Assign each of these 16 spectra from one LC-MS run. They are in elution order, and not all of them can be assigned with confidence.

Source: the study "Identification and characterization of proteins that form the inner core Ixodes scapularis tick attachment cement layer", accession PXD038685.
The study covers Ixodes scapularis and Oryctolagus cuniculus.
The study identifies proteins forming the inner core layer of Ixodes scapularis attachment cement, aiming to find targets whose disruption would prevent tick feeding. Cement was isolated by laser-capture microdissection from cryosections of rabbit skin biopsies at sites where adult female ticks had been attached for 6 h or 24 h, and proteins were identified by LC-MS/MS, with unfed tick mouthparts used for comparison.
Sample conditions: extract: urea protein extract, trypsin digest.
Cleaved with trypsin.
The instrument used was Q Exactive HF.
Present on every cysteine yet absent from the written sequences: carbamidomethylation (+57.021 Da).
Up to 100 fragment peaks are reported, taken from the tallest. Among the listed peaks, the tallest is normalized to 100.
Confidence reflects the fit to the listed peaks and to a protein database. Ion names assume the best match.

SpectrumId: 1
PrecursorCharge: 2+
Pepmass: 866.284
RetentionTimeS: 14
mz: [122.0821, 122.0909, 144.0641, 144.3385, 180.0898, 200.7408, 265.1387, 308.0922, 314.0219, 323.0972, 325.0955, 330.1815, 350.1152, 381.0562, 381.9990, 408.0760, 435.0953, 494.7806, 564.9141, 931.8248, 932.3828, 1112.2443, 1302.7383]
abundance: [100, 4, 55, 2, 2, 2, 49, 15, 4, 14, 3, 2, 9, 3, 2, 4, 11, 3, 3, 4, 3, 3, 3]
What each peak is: none made
Match: unassigned

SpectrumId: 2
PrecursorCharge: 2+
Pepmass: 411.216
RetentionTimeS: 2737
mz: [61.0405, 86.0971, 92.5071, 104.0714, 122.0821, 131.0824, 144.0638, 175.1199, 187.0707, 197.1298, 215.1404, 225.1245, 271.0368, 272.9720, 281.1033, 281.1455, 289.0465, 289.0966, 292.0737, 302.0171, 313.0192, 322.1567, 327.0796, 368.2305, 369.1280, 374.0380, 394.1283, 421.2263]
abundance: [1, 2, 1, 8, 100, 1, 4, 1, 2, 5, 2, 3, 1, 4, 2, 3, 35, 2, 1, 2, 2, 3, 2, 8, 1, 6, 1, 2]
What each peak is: 86.0971 (L/I immonium), 175.1199 (y1), 215.1404 (a2), 225.1245 (b2-H2O), 281.1455 (y5-H2O++), 322.1567 (y2), 421.2263 (y3)
Match: ELGTVM(ox)R 0.45; anything else 0.55

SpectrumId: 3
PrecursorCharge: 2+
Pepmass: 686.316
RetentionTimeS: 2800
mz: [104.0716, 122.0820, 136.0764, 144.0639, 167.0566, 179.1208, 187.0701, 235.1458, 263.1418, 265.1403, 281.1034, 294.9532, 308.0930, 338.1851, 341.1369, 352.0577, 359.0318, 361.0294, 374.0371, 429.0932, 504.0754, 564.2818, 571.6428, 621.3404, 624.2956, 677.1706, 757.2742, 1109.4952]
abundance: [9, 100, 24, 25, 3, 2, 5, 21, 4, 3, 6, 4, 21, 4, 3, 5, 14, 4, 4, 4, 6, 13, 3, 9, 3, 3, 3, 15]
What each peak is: 136.0764 (Y immonium), 235.1458 (a2), 263.1418 (b2), 338.1851 (y2), 564.2818 (y4), 1109.4952 (y9)
Match: YVSDTNQPEYR 0.35; anything else 0.65

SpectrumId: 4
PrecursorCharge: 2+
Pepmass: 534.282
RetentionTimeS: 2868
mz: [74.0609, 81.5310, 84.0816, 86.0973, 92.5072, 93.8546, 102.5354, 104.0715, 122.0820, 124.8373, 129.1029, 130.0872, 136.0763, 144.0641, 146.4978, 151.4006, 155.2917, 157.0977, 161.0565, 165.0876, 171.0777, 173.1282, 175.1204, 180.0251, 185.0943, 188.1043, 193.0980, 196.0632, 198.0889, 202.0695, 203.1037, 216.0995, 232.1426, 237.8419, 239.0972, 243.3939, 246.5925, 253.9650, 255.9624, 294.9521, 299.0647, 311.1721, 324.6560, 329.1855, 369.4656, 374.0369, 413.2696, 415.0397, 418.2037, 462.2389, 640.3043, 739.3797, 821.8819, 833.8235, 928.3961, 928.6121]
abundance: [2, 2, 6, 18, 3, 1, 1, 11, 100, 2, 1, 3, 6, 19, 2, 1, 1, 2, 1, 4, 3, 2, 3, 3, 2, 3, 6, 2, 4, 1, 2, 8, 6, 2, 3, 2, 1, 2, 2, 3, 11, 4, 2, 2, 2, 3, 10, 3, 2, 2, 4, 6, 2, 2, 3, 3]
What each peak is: 74.0609 (T immonium), 86.0973 (L/I immonium), 136.0763 (Y immonium), 175.1204 (y1), 188.1043 (a2), 198.0889 (b2-H2O), 216.0995 (b2), 311.1721 (b3-H2O), 329.1855 (b3), 640.3043 (y5), 739.3797 (y6)
Match: NTIVTSYNR 0.50; anything else 0.50

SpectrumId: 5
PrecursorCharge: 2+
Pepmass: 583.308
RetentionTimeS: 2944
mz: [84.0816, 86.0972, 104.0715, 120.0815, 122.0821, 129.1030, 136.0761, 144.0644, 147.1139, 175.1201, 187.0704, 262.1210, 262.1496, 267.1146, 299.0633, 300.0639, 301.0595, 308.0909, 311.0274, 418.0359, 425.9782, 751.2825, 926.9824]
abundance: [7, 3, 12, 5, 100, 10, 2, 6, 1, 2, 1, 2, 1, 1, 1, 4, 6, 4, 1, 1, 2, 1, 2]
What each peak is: none made
Match: no confident match

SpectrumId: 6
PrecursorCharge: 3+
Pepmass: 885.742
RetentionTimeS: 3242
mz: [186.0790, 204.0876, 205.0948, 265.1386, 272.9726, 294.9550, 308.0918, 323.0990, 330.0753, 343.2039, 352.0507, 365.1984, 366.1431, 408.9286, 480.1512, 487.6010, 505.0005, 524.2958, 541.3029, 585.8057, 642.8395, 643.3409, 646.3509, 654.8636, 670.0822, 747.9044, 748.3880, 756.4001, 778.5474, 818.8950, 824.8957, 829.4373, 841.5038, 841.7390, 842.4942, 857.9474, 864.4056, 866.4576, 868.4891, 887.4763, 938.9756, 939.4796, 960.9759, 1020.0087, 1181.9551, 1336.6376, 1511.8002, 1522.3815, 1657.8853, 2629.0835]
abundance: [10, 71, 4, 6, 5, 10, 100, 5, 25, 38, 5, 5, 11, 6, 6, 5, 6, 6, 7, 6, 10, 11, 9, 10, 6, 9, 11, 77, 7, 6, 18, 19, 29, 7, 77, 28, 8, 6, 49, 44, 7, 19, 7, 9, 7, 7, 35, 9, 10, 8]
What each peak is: none made
Match: no reliable match

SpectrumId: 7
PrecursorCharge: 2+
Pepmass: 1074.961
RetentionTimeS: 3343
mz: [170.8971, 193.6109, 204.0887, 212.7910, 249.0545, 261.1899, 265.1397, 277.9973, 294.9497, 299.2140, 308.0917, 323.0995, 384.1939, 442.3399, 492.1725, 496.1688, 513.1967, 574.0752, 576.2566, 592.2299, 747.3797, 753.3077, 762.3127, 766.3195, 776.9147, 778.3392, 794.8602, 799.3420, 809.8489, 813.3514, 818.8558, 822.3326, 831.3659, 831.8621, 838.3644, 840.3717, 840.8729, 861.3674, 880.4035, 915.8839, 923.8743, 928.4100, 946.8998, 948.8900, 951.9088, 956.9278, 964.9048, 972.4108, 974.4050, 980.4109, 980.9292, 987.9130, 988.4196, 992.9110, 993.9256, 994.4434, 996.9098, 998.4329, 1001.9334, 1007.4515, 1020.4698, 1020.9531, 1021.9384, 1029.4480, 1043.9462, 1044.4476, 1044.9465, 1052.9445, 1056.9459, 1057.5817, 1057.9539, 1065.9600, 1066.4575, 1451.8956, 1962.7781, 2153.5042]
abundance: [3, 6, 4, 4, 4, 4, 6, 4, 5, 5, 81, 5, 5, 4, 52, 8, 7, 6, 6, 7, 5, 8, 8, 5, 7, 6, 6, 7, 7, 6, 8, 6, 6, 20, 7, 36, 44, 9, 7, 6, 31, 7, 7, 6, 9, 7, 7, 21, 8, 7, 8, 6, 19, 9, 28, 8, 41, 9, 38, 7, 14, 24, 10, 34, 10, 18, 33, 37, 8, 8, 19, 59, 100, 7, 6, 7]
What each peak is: none made
Match: unknown

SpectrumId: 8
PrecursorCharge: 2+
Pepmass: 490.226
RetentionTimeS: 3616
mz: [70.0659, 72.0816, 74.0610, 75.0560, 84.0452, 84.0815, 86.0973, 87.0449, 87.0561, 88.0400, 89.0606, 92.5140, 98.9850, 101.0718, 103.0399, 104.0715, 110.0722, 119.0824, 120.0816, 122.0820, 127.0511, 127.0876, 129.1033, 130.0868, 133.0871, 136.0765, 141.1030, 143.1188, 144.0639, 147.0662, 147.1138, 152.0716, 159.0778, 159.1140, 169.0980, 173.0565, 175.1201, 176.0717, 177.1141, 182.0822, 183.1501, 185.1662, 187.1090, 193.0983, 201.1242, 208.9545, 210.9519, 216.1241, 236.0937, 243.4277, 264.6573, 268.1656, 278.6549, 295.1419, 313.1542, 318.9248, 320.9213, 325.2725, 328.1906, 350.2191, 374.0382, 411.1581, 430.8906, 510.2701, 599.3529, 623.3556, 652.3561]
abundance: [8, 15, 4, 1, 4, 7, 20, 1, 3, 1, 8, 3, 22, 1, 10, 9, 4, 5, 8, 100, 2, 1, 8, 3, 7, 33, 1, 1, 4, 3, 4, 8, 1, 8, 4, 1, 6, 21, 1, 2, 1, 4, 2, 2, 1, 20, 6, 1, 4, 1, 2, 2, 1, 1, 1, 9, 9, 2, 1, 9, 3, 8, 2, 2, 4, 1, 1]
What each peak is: none made
Match: no confident match

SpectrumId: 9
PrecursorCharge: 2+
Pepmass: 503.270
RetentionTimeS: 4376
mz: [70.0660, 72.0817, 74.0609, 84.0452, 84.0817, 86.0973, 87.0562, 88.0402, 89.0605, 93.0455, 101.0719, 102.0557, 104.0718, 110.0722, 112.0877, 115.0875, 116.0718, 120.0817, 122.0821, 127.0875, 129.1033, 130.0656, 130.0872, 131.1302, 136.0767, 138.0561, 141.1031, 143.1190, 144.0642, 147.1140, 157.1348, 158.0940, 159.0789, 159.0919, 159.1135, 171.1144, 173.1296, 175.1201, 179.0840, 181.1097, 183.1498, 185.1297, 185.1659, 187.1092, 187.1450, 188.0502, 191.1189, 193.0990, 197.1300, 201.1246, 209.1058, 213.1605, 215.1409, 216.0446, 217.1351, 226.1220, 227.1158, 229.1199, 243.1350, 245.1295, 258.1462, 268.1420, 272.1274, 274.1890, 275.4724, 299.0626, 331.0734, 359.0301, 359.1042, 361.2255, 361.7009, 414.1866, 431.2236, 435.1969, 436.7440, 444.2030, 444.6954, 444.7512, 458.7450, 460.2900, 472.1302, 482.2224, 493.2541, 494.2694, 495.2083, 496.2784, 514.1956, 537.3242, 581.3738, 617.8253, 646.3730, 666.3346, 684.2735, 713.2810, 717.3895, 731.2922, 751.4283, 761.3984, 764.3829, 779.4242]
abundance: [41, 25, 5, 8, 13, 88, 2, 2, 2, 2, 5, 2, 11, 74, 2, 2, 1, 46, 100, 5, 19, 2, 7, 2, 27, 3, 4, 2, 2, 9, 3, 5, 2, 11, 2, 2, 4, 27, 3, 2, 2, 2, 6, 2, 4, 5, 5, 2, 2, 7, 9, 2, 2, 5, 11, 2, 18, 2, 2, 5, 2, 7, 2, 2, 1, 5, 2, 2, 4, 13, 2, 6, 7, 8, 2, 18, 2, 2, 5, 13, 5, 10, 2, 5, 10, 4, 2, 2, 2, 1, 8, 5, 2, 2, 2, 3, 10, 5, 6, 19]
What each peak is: 70.0660 (P immonium), 84.0452 (a1), 86.0973 (L/I immonium), 101.0719 (Q immonium), 110.0722 (H immonium), 112.0877 (R-NH3 immonium), 120.0817 (F immonium), 209.1058 (y2-H2O), 227.1158 (y2), 268.1420 (b2), 458.7450 (b8++), 494.2694 (y5), 666.3346 (b6), 751.4283 (a7), 779.4242 (b7)
Match: (pyro)-QRFPPGLHA 0.30; anything else 0.70

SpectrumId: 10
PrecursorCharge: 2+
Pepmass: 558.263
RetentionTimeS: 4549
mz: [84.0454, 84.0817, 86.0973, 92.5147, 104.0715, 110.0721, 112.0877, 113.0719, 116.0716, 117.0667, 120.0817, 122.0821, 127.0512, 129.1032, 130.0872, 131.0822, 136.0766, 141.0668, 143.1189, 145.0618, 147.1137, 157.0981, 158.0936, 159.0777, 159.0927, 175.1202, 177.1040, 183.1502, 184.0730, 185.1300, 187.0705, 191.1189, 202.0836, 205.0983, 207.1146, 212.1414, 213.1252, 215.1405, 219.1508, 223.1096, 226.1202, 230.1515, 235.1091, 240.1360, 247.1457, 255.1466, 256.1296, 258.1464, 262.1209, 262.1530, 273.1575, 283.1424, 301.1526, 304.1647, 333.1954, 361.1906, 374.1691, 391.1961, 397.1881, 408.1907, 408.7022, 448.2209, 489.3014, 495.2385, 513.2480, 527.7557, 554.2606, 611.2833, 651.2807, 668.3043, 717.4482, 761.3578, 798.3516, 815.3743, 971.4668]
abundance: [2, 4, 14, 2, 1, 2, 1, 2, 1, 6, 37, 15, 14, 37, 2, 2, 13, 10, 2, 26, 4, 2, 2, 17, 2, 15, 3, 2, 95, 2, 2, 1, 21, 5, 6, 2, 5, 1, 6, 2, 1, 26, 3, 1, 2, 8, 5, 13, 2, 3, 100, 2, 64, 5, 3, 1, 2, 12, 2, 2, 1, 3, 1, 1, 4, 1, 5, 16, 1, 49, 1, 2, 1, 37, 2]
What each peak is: none made
Match: no confident match

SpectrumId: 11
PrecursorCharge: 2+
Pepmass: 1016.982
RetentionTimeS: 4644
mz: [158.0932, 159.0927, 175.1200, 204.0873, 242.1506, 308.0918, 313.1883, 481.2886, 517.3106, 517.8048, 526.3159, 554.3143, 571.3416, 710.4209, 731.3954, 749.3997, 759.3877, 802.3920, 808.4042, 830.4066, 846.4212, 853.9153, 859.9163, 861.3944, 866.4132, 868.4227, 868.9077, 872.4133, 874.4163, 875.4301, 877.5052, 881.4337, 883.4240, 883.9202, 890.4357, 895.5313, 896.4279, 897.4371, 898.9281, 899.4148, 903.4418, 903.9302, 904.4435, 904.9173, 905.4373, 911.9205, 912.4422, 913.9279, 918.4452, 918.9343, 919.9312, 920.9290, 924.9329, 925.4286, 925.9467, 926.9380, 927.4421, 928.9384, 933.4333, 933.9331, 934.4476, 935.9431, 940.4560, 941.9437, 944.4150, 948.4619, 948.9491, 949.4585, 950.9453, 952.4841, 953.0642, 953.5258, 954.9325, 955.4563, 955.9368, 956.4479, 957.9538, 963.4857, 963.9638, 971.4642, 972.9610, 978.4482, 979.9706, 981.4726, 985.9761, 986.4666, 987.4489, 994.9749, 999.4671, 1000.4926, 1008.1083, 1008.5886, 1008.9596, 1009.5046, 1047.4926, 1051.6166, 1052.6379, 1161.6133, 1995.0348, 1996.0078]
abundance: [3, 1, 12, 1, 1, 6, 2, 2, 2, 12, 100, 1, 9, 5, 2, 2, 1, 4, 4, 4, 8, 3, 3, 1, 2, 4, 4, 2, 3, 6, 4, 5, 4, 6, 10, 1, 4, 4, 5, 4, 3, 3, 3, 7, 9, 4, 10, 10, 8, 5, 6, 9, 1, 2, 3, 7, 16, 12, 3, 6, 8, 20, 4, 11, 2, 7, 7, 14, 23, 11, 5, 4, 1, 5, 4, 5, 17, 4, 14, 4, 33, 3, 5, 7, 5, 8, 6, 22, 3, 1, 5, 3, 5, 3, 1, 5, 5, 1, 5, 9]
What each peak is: none made
Match: no reliable match

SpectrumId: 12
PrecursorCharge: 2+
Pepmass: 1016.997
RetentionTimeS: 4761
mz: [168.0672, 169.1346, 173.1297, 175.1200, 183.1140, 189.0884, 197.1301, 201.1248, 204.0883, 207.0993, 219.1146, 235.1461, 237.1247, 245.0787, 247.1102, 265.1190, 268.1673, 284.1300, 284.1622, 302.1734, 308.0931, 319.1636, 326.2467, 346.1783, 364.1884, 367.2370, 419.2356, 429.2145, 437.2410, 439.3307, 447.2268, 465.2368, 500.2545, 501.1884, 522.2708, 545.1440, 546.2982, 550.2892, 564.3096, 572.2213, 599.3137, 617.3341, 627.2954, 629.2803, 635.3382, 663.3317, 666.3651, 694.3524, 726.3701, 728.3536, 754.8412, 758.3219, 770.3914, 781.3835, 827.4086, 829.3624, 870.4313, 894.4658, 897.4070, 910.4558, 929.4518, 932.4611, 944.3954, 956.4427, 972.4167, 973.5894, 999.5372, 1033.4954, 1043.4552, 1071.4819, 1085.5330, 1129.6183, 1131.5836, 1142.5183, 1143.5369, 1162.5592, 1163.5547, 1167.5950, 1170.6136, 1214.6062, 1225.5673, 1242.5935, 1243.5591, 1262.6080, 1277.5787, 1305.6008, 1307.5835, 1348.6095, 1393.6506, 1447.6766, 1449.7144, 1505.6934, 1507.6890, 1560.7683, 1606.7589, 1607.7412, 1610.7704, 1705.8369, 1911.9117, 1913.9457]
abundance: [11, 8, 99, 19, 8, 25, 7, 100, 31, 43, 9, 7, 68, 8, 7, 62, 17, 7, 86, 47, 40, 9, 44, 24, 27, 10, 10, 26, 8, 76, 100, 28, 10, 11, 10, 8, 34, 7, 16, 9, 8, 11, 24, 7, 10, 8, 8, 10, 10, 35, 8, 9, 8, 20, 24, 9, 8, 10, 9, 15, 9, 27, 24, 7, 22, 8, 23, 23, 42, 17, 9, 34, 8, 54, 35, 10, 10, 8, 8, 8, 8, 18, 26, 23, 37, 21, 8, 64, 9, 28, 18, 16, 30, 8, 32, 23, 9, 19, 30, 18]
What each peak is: none made
Match: no confident match

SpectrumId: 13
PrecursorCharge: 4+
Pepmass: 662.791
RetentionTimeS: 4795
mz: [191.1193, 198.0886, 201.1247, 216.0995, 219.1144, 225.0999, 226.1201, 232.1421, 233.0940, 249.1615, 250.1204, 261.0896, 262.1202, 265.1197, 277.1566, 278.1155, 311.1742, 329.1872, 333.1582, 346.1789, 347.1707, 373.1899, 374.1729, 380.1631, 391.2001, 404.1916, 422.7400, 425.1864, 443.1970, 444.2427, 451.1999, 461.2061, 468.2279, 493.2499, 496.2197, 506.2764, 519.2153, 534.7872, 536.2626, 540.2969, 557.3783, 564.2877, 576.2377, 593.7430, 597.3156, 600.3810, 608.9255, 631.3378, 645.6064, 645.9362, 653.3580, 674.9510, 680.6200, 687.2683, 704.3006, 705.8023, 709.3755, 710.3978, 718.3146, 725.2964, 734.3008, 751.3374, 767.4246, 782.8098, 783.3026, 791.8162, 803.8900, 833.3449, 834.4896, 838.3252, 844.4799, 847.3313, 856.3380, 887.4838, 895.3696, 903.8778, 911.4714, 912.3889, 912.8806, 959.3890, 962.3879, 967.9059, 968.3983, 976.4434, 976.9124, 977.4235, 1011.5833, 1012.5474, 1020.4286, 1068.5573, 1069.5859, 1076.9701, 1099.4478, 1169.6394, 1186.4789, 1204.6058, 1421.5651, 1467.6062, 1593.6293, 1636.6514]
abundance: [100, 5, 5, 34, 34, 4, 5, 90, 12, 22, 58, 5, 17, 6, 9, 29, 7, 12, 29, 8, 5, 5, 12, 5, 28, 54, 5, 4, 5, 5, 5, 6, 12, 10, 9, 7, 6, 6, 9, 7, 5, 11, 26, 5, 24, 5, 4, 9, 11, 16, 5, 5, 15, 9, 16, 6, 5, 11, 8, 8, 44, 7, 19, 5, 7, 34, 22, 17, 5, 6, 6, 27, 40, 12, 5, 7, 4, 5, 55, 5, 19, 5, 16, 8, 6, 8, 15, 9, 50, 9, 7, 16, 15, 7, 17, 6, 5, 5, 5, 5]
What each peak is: none made
Match: not identified

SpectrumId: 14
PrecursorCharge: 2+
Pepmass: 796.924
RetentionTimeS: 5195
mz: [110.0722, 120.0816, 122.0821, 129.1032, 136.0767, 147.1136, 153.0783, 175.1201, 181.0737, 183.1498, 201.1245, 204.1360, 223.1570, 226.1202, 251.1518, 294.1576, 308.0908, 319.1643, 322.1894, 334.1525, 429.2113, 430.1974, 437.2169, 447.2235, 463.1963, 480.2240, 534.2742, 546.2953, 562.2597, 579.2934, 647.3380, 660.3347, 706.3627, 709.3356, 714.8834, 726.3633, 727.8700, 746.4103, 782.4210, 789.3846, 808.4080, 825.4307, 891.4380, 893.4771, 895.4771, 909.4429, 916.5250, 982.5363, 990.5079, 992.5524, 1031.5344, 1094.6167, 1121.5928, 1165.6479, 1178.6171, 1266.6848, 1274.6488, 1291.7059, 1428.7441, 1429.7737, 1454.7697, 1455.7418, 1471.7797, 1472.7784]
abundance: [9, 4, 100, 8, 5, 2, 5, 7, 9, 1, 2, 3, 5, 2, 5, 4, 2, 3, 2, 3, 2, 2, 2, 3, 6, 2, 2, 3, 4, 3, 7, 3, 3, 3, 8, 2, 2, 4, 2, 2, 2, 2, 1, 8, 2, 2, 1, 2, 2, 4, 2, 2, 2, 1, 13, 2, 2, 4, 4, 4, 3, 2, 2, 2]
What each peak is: none made
Match: not identified

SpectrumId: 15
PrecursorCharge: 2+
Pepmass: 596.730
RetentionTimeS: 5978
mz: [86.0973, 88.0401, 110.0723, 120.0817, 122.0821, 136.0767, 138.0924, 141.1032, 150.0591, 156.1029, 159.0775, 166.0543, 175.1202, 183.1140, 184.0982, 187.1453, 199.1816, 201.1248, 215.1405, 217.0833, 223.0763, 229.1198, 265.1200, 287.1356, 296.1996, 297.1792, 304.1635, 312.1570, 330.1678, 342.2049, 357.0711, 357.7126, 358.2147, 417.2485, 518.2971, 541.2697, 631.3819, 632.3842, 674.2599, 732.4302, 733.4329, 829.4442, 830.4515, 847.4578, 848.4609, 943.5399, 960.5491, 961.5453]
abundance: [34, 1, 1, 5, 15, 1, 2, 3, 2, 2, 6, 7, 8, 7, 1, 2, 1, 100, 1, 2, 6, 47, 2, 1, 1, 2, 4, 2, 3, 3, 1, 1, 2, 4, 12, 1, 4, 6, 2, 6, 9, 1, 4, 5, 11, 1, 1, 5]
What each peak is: none made
Match: unassigned

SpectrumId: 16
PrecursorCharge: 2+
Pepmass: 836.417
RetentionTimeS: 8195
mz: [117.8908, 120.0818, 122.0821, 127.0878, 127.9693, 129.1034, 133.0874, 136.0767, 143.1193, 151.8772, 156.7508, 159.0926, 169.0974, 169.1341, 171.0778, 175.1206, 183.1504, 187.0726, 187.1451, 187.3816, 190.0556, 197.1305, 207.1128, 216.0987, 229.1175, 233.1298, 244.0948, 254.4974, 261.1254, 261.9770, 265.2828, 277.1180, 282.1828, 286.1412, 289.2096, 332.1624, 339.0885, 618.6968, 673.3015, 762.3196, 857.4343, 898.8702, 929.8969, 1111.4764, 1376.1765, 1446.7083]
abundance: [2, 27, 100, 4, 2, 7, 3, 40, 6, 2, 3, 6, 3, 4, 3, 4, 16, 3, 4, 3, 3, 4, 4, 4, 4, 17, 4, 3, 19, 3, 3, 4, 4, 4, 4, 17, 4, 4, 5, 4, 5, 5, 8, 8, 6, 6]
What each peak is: none made
Match: no peptide assigned